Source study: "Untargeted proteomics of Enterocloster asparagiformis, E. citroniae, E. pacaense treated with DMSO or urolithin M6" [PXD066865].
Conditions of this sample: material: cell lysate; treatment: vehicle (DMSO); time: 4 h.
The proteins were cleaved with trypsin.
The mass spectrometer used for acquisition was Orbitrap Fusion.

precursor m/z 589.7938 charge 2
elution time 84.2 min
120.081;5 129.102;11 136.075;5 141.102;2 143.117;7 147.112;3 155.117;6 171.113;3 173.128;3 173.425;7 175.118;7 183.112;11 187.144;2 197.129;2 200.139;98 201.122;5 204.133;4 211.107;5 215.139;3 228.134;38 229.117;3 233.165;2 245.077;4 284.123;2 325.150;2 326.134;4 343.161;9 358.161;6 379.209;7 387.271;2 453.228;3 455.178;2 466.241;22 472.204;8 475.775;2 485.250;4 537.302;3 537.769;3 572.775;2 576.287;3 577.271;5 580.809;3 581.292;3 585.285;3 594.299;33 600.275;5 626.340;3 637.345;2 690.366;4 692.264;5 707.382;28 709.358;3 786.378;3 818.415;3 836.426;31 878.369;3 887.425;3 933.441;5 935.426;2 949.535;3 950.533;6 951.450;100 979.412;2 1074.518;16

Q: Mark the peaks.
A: {"175.118": "y(1)", "379.209": "y(3)", "466.241": "y(4)", "594.299": "y(5)", "707.382": "y(6)", "836.426": "y(7)", "951.450": "y(8)", "228.134": "b(2)", "343.161": "b(3)", "472.204": "b(4)", "585.285": "b(5)", "576.287": "y(5)-H2O", "577.271": "y(5)-NH3", "818.415": "y(7)-H2O", "933.441": "y(8)-H2O", "211.107": "b(2)-NH3", "325.150": "b(3)-H2O", "326.134": "b(3)-NH3", "455.178": "b(4)-NH3", "200.139": "a(2)", "201.122": "int(LD-CO)", "229.117": "int(LD)", "245.077": "int(DE)", "358.161": "int(LDE)", "120.081": "imm. F"}

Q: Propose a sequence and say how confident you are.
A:
- NLDELQSGFR | 0.99

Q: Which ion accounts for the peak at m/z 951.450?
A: The ion y(8) accounts for m/z 951.450: the last 8 residues (DELQSGFR), charge 1+.

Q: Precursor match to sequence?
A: The calculated value is m/z 589.7937, and the resulting error is +0.3 ppm.

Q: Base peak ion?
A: What appears at m/z 951.450 is y(8), namely the last 8 residues (DELQSGFR), charge 1+.